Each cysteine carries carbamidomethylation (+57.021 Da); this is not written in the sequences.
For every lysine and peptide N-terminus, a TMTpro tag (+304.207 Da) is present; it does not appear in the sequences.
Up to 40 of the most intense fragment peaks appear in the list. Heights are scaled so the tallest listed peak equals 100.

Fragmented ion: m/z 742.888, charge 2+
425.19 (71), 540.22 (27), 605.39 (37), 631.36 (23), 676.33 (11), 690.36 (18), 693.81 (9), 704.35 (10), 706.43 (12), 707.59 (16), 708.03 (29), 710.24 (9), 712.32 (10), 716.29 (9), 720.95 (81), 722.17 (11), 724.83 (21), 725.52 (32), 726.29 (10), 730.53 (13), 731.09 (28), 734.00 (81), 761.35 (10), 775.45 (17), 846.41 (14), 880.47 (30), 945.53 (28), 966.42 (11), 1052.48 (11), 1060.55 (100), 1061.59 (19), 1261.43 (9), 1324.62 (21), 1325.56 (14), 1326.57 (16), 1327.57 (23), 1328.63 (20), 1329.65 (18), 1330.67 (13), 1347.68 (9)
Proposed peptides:
#1 QGDAVAVDSYR (prob. 99%)
Molecular formula: C57[13C]7H102N16[15N]2O22
Calculated monoisotopic mass: 1483.7592 Da
Share of listed intensity explained: 48%
Bonds covered: 7 of 10
From protein: Glucokinase (KY5_2111c, A0A291Q5Y2)
Protein positions: 224-234
Measured neutral mass: 1483.761 Da
Order not fixed by the main ion series: G2-D3, S9-R11
Marked peaks: [(425.19, "y3"), (540.22, "y4"), (605.39, "b3"), (676.33, "b4"), (710.24, "y6"), (734.00, "p-H2O^2"), (775.45, "b5"), (846.41, "b6"), (880.47, "y8"), (945.53, "b7"), (1052.48, "y10"), (1060.55, "b8"), (1061.59, "b8 isotope")]

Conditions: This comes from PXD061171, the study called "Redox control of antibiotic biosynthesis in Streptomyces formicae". The sample originates from Streptomyces formicae. The sample: material: whole-cell biomass; medium: SFM agar; time: 5 days growth. Digestion enzyme: trypsin. Measured on Orbitrap Eclipse (CID). Fragment masses are of low resolution, good to about 0.5 m/z.